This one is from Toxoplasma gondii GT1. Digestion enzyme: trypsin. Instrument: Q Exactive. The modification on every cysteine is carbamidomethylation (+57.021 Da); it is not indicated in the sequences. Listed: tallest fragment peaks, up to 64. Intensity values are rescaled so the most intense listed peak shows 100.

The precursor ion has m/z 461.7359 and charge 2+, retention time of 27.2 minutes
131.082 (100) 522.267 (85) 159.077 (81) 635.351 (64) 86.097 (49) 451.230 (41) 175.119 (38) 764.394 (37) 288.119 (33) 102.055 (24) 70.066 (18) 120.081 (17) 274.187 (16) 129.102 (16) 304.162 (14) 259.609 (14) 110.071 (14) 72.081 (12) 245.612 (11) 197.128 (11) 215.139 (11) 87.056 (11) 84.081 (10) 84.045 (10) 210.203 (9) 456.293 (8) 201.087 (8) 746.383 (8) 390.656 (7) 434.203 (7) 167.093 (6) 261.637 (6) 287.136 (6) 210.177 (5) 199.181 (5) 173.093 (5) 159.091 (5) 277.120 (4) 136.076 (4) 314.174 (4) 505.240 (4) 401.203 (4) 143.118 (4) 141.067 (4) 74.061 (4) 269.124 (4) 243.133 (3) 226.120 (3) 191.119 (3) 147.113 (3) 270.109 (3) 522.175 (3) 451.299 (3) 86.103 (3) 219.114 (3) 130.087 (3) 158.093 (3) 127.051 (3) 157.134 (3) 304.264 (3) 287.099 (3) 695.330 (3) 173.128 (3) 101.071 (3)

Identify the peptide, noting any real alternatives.
SAELAFER
Est. probability: 0.99

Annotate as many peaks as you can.
131.082 (a2), 522.267 (y4), 159.077 (b2), 635.351 (y5), 86.097 (Imm-L/I), 451.230 (y3), 175.119 (y1), 764.394 (y6), 288.119 (b3), 102.055 (Imm-E), 120.081 (Imm-F), 304.162 (y2), 215.139 (int EL-CO), 84.045 (Imm-E-H2O), 201.087 (int AE), 746.383 (y6-H2O), 434.203 (y3-NH3), 261.637 (y4 2+), 287.136 (y2-NH3), 173.093 (int AE-CO), 277.120 (int FE), 314.174 (int AEL), 505.240 (y4-NH3), 401.203 (b4), 141.067 (b2-H2O), 243.133 (int EL), 191.119 (int AF-CO), 270.109 (b3-H2O), 219.114 (int AF), 158.093 (y1-NH3)